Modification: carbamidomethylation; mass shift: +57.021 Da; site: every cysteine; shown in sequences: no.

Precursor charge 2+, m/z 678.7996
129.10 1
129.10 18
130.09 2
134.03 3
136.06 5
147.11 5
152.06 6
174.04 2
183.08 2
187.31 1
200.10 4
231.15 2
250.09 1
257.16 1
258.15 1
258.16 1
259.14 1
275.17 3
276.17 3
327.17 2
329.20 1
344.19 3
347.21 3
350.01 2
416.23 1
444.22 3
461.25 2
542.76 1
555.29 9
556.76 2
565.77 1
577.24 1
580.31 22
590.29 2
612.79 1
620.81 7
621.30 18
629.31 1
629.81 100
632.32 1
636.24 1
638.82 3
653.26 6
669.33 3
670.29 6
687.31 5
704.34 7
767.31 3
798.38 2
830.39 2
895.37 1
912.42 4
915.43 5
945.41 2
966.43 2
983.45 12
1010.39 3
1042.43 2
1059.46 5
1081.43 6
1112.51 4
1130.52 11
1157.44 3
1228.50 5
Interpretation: KFANENPNS[Phospho]QK [confident, 99%]
PTMs: phosphorylation on S9
Calculated mass: 1355.5871 Da
Share of listed intensity explained: 70%
Bonds covered: 9 of 10
Residues the ladder does not order: P7-N8
Peaks accounted for:
y(1)	147.11
y(2)	275.17
y(5)	653.26
y(6)	767.31
y(8)	1010.39
y(9)	1081.43
y(10)	1228.50
b(2)	276.17
b(3)	347.21
b(4)	461.25
b(5)	590.29
b(6)	704.34
b(8)	915.43
y(1)-H2O	129.10
y(1)-NH3	130.09
y(2)-H2O	257.16
y(2)-NH3	258.15
y(3)-H3PO4	344.19
y(5)-H3PO4	555.29
y(5)-NH3	636.24
y(6)-H3PO4	669.33
y(7)-H3PO4	798.38
y(8)-H3PO4	912.42
y(9)-H3PO4	983.45
y(10)-H3PO4	1130.52
y(10)-H3PO4++	565.77
b(2)-H2O	258.16
b(2)-NH3	259.14
b(3)-H2O	329.20
b(4)-NH3	444.22
b(6)-NH3	687.31
b(10)-H3PO4	1112.51
b(10)-H3PO4++	556.76
p-H3PO4++	629.81
p-NH3++	670.29

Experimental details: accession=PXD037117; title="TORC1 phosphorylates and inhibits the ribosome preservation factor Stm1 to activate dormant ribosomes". The study's record names Saccharomyces cerevisiae and Homo sapiens. Recorded for this sample: extract: phosphopeptides (Fe(III)-IMAC enrichment). MS/MS acquired on Orbitrap Fusion Lumos.